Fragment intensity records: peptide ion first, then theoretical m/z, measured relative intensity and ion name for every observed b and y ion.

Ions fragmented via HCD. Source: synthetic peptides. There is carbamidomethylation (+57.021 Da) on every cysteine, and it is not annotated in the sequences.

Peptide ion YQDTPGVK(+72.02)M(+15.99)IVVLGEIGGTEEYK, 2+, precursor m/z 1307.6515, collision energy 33
147.113 | 21 = y1
292.129 | 35 = b2
310.176 | 34 = y2
407.156 | 28 = b3
669.309 | 21 = y5
726.330 | 31 = y6
761.346 | 12 = b7
783.352 | 75 = y7
896.436 | 34 = y8
1025.479 | 12 = y9
1054.053 | 32 = y19(2+)
1082.500 | 100 = y10
1104.577 | 11 = y20(2+)
1195.584 | 79 = y11
1294.652 | 57 = y12
1393.721 | 36 = y13
1506.805 | 27 = y14
1589.824 | 26 = b14

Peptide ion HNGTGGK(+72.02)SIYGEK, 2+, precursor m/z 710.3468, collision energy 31
147.113 | 51 = y1
252.109 | 10 = b2
276.155 | 15 = y2
309.131 | 1 = b3
333.177 | 57 = y3
406.188 | 10 = b8(2+)
410.178 | 3 = b4
467.200 | 1 = b5
477.251 | 2 = y8(2+)
496.240 | 60 = y4
505.761 | 1 = y9(2+)
524.221 | 3 = b6
556.285 | 5 = y10(2+)
584.796 | 1 = y11(2+)
609.324 | 12 = y5
637.294 | 4 = b12(2+)
696.356 | 23 = y6
724.337 | 4 = b7
811.369 | 1 = b8
896.472 | 7 = y7
953.494 | 11 = y8
1010.515 | 35 = y9
1111.563 | 24 = y10
1168.584 | 100 = y11
1273.581 | 1 = b12
1282.627 | 4 = y12

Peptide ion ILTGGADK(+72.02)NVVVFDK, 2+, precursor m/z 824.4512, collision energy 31
147.113 | 11 = y1
227.175 | 30 = b2
262.140 | 12 = y2
328.223 | 5 = b3
409.208 | 21 = y3
442.266 | 5 = b5
508.277 | 21 = y4
521.282 | 17 = b10(2+)
568.303 | 13 = y9(2+)
607.345 | 6 = y5
628.330 | 100 = b7
706.413 | 6 = y6
711.367 | 8 = y13(2+)
820.456 | 6 = y7
942.489 | 3 = b9
1020.572 | 19 = y8
1135.599 | 5 = y9
1320.679 | 5 = y12
1421.727 | 16 = y13

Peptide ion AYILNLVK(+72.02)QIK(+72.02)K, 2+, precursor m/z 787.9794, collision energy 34
147.113 | 7 = y1
235.108 | 31 = b2
347.229 | 15 = y2
348.192 | 15 = b3
444.282 | 1 = y6(2+)
460.313 | 7 = y3
461.276 | 2 = b4
494.297 | 1 = b8(2+)
575.319 | 2 = b5
588.372 | 7 = y4
688.403 | 2 = b6
787.471 | 15 = b7
788.488 | 100 = y5
887.556 | 19 = y6
1000.640 | 9 = y7
1114.683 | 16 = y8
1227.767 | 12 = y9
1340.851 | 3 = y10

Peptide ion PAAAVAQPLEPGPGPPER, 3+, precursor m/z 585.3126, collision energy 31
169.097 | 10 = b2
175.119 | 36 = y1
240.134 | 9 = b3
249.637 | 15 = y4(2+)
278.148 | 1 = y5(2+)
311.171 | 25 = b4
326.674 | 74 = y6(2+)
355.185 | 3 = y7(2+)
401.214 | 5 = y3
403.711 | 35 = y8(2+)
410.240 | 33 = b5
481.277 | 12 = b6
498.267 | 39 = y4
555.289 | 18 = y5
573.301 | 3 = y11(2+)
609.336 | 51 = b7
652.341 | 10 = y6
709.363 | 18 = y7
806.416 | 100 = y8
819.472 | 15 = b9
935.458 | 27 = y9
948.515 | 3 = b10
1145.595 | 8 = y11

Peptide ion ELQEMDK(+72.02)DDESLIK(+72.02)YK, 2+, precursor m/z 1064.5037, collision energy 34
147.113 | 21 = y1
243.134 | 19 = b2
310.176 | 59 = y2
371.193 | 28 = b3
500.235 | 24 = b4
510.292 | 97 = y3
591.798 | 17 = y9(2+)
623.376 | 22 = y4
1067.562 | 24 = y8
1182.589 | 100 = y9
1497.732 | 24 = y11

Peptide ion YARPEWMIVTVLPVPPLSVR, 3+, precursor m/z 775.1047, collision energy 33
175.119 | 5 = y1
286.182 | 1 = y5(2+)
334.708 | 19 = y6(2+)
391.209 | 1 = b3
467.716 | 7 = b7(2+)
489.311 | 1 = y9(2+)
524.258 | 10 = b8(2+)
571.356 | 4 = y5
573.792 | 2 = b9(2+)
617.304 | 2 = b5
624.316 | 4 = b10(2+)
668.409 | 24 = y6
767.477 | 3 = y7
803.383 | 5 = b6
864.530 | 100 = y8
934.424 | 27 = b7
977.614 | 15 = y9
1047.508 | 18 = b8
1076.683 | 3 = y10
1146.576 | 4 = b9
1177.730 | 4 = y11
1247.624 | 7 = b10
1276.799 | 1 = y12
1346.693 | 7 = b11
1459.777 | 4 = b12

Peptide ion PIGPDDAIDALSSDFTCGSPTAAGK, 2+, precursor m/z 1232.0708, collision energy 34
147.113 | 24 = y1
204.134 | 20 = y2
211.144 | 21 = b2
268.166 | 16 = b3
275.171 | 18 = y3
346.208 | 26 = y4
480.245 | 28 = b5
544.309 | 100 = y6
595.272 | 17 = b6
666.309 | 15 = b7
848.393 | 24 = y9
894.420 | 29 = b9
949.441 | 29 = y10
1096.509 | 14 = y11
1385.600 | 35 = y14
1498.684 | 18 = y15

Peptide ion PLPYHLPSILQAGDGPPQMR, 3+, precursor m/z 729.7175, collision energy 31
175.119 | 53 = y1
211.144 | 71 = b2
304.663 | 1 = b5(2+)
306.159 | 14 = y2
308.197 | 5 = b3
314.665 | 11 = y5(2+)
434.218 | 11 = y3
453.248 | 22 = b8(2+)
509.790 | 13 = b9(2+)
528.748 | 2 = y10(2+)
531.271 | 32 = y4
566.332 | 11 = b10(2+)
608.319 | 17 = b5
628.324 | 41 = y5
641.832 | 86 = y12(2+)
685.345 | 100 = y6
685.348 | 100 = y13(2+)
694.390 | 1 = b13(2+)
721.403 | 56 = b6
733.875 | 8 = y14(2+)
790.417 | 1 = y15(2+)
800.372 | 21 = y7
818.456 | 8 = b7
857.393 | 84 = y8
858.946 | 8 = y16(2+)
877.467 | 2 = b17(2+)
905.488 | 16 = b8
928.431 | 75 = y9
989.004 | 12 = y18(2+)
1018.572 | 28 = b9
1056.489 | 38 = y10
1131.656 | 11 = b10
1169.573 | 9 = y11
1259.715 | 3 = b11
1282.657 | 20 = y12
1466.742 | 19 = y14
1559.822 | 2 = b15